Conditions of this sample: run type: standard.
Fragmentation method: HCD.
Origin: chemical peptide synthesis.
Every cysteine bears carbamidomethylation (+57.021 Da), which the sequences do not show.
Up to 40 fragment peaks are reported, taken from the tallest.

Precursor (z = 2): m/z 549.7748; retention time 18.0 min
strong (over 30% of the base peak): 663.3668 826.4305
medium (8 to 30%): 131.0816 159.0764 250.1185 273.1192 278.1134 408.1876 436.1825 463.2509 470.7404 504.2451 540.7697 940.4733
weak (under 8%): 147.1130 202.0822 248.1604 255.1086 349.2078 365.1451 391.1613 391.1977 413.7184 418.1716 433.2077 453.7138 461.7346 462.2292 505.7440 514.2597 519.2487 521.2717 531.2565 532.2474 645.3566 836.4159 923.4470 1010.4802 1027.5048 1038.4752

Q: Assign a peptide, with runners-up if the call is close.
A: ASNYISNTTK [99%]

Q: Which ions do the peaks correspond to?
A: 131.0816: a2, 147.1130: y1, 159.0764: b2, 202.0822: int SN, 248.1604: y2, 250.1185: int NY-CO, 255.1086: b3-H2O, 273.1192: b3, 278.1134: int NY, 349.2078: y3, 365.1451: int SNY, 391.1977: int NYI, 408.1876: a4, 413.7184: y7++, 418.1716: b4-H2O, 436.1825: b4, 461.7346: y8-H2O++, 462.2292: y8-NH3++, 463.2509: y4, 470.7404: y8++, 505.7440: y9-NH3++, 514.2597: y9++, 531.2565: b5-H2O, 540.7697: parent-H2O++, 645.3566: y6-H2O, 663.3668: y6, 826.4305: y7, 923.4470: y8-NH3, 940.4733: y8, 1010.4802: y9-NH3, 1027.5048: y9

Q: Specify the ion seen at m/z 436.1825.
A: m/z 436.1825 corresponds to b4, i.e. the first 4 residues (ASNY), charge 1+.